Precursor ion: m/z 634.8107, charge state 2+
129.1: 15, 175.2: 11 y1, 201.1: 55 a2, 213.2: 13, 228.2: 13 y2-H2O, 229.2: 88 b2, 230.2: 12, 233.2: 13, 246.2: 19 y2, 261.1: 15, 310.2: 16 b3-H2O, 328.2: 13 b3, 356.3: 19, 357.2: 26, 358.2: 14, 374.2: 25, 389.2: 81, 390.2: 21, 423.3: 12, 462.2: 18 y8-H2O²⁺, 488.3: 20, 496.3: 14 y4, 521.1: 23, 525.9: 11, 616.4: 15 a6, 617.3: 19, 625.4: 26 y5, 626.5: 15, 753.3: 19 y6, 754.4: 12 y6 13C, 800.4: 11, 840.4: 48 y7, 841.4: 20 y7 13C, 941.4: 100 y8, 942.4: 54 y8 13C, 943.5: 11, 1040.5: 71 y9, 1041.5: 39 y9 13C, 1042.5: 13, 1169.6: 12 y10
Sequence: VQ(+0.98)VTSQEYSAR
Probability: 98%
Alternative assignments: none
Elemental formula: C53H85N15O21
Calculated mass: 1267.6044 Da
Error: +1.9 ppm
Intensity explained: 63%
Bonds covered: 9 of 10
Organism: Homo sapiens
Residues the ladder does not order: Y8-S9

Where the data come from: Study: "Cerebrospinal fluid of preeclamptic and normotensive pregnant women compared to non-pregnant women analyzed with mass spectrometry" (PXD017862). Material from Homo sapiens was analysed. Sample details: material: cerebrospinal fluid. The proteins underwent trypsin digestion. Instrument = Orbitrap Fusion Lumos; fragmentation = HCD. Fragment tolerance: 0.5 m/z.